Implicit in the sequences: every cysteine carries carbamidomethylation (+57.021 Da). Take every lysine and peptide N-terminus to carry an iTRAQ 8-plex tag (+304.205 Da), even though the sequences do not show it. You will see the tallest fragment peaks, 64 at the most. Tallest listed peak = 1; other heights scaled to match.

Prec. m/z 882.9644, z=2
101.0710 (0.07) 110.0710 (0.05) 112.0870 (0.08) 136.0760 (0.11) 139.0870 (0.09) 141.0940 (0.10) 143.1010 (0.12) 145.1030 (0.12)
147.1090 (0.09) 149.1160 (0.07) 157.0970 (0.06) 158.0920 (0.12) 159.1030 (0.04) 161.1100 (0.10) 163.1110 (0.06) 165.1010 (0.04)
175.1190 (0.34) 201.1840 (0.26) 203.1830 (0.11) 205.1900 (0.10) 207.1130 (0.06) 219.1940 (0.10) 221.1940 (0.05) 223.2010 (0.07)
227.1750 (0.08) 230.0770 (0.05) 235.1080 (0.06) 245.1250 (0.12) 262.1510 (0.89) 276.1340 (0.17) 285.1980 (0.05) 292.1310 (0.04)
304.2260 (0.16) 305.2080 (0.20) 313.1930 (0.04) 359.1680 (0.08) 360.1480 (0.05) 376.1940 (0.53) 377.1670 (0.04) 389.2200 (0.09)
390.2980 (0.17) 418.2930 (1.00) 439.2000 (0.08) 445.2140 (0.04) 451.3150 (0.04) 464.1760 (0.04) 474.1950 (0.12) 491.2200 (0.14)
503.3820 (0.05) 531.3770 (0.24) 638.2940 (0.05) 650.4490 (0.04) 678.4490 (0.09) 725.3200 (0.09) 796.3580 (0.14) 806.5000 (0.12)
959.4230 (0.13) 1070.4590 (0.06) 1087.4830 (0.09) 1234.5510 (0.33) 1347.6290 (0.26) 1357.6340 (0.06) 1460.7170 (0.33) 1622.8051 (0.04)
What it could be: {"LIFQYASFN(deam)NSR": 0.80, "LIFQYASFNN(deam)SR": 0.20}
Same sequence; the site is what is uncertain.
From protein: Photosystem II protein D1 (psbA, A0T0G9)
Taxon: Phaeodactylum tricornutum
Neutral mass: 1763.914 Da
What each peak is under the best match: y1 at 175.1190; y2 at 262.1510; y3 at 376.1940; y4 at 491.2200; y5 at 638.2940; y6 at 725.3200; y7 at 796.3580; y8 at 959.4230; y9 at 1087.4830; y10 at 1234.5510; y11 at 1347.6290; b1 at 418.2930; b2 at 531.3770; b3 at 678.4490; b4 at 806.5000; y1-NH3 at 158.0920; y2-NH3 at 245.1250; y3-NH3 at 359.1680; y4-NH3 at 474.1950; y9-NH3 at 1070.4590; a1 at 390.2980; a2 at 503.3820; a3 at 650.4490; int YA-CO at 207.1130; int N(deam)N at 230.0770; int YA at 235.1080; int FQ at 276.1340; int QY at 292.1310; int IFQ at 389.2200; int FQY at 439.2000; int SFN(deam)N at 464.1760; imm Q at 101.0710; imm R-NH3 at 112.0870; imm Y at 136.0760

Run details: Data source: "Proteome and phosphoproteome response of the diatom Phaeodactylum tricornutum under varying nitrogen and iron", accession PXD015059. Organism: Phaeodactylum tricornutum. Conditions of this sample: material: cells. Enzyme: trypsin. Spectrometer: LTQ Orbitrap Velos.